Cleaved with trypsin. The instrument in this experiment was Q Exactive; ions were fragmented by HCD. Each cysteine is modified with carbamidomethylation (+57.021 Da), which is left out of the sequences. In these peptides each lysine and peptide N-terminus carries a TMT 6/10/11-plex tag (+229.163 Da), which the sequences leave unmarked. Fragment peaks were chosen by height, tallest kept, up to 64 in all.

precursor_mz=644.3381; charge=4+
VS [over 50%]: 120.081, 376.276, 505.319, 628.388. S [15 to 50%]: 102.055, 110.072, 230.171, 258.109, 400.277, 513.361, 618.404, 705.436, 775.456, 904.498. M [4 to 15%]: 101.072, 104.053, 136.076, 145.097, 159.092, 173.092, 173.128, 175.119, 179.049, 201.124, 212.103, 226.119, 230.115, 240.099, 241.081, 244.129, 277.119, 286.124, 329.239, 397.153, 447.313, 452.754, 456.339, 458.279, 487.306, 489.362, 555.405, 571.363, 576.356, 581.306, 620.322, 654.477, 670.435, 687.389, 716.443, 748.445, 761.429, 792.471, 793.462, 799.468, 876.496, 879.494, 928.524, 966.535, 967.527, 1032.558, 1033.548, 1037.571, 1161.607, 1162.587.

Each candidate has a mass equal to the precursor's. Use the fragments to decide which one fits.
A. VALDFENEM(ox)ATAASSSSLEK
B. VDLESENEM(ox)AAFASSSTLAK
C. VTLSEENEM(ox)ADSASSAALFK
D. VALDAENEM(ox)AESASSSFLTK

Choose A, VALDFENEM(ox)ATAASSSSLEK.

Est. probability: 90%
Assignments:
102.055	immonium E
104.053	immonium M
120.081	immonium F
145.097	int. AT-CO
173.092	int. AT
173.128	int. SL-CO
201.124	int. SL
212.103	int. AAS-H2O
226.119	int. ATA-H2O
230.115	int. AAS
230.171	whole tag
244.129	int. ATA
277.119	int. FE
329.239	b1
376.276	y1
400.277	b2
487.306	y2-H2O
505.319	y2
513.361	b3
618.404	y3
628.388	b4
705.436	y4
775.456	b5
792.471	y5
879.494	y6
904.498	b6
966.535	y7
1037.571	y8